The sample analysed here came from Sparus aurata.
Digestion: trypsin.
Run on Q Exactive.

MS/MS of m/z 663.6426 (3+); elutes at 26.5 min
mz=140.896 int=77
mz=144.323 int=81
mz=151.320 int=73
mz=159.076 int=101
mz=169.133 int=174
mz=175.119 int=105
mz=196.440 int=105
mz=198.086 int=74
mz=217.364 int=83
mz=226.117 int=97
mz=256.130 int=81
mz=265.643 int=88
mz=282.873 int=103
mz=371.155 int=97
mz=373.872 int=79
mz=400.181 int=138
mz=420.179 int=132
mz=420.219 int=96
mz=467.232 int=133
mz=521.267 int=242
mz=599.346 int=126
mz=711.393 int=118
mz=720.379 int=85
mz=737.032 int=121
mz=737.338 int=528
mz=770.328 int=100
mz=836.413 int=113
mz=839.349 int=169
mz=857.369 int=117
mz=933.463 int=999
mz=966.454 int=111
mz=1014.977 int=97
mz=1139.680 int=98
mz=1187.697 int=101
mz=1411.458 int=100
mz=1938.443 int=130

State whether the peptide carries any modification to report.
None.

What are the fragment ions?
159.076 internal SA, 175.119 y1, 226.117 internal QP, 256.130 b3, 371.155 b4, 400.181 internal PSSQ, 420.219 y4, 467.232 y9(2+), 521.267 y5, 737.338 y7, 770.328 b8, 836.413 y8, 839.349 b9-H2O, 857.369 b9, 933.463 y9

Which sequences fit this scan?
TPGDPSSQSAQPVSETTGSR (99%)

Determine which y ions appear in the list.
y1, y4, y5, y7, y8 and y9.

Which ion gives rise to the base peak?
The peak at m/z 933.463 belongs to y9, i.e. the last 9 residues (PVSETTGSR), charge 1+.

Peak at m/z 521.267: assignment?
m/z 521.267 = y5; the last 5 residues (TTGSR), charge 1+.

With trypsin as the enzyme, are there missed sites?
No, none.